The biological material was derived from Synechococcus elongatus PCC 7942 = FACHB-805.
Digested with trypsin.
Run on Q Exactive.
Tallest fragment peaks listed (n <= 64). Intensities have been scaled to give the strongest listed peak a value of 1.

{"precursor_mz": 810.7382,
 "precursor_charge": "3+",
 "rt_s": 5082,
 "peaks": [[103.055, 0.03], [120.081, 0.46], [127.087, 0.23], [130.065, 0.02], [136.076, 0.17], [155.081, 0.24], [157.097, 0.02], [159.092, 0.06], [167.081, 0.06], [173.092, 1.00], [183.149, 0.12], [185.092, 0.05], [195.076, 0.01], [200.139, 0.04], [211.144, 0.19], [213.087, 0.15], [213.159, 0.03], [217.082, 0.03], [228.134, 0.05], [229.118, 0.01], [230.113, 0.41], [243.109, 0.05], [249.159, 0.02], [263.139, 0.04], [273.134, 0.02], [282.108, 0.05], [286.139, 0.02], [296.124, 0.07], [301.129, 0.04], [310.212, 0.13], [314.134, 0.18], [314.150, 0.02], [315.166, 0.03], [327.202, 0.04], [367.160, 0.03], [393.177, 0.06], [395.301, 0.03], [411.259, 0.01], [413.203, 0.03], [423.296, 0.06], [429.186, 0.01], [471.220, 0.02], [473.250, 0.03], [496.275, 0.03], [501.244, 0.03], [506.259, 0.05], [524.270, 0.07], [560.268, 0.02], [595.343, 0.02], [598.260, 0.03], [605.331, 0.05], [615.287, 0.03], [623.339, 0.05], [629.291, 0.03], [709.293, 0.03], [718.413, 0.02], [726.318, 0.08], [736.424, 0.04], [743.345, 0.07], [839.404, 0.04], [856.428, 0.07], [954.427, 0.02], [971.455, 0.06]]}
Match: ISNWNQIDPSFPDTPLVLYGPG
Confidence in the match: high, 99%
Lower-ranked matches: none close
Modifications: none
Chemical formula: C113H164N26O34
Theoretical neutral mass: 2429.1903 Da
Intensity explained: 84%
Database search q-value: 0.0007
Taxon: Synechococcus elongatus
Residues the ladder does not order: I1-N3, P9-P15, P21-G22
Fragment annotation:
120.08  imm(F)
136.08  imm(Y)
155.08  y2-H2O
157.10  int(PS-CO)
159.09  imm(W)
167.08  int(PS-H2O)
173.09  y2
183.15  int(PL-CO)
185.09  int(PS)
211.14  int(PL)
213.09  int(DP)
213.16  int(LV)
217.08  int(DT)
229.12  int(ID)
230.11  y3
243.11  int(NQ)
273.13  int(NW-CO)
296.12  int(PDT-H2O)
301.13  int(NW)
310.21  int(PLV)
314.13  int(PDT)
315.17  b3
393.18  y4
411.26  int(TPLV)
413.20  int(IDPS)
423.30  int(PLVL)
429.19  int(WNQ)
471.22  int(NQID)
473.25  a4
501.24  b4
506.26  y5
524.27  int(PDTPL)
598.26  b5-NH3
605.33  y6
615.29  b5
623.34  int(PDTPLV)
718.41  y7
726.32  b6-NH3
743.35  b6
839.40  b7-NH3
856.43  b7
954.43  b8-NH3
971.46  b8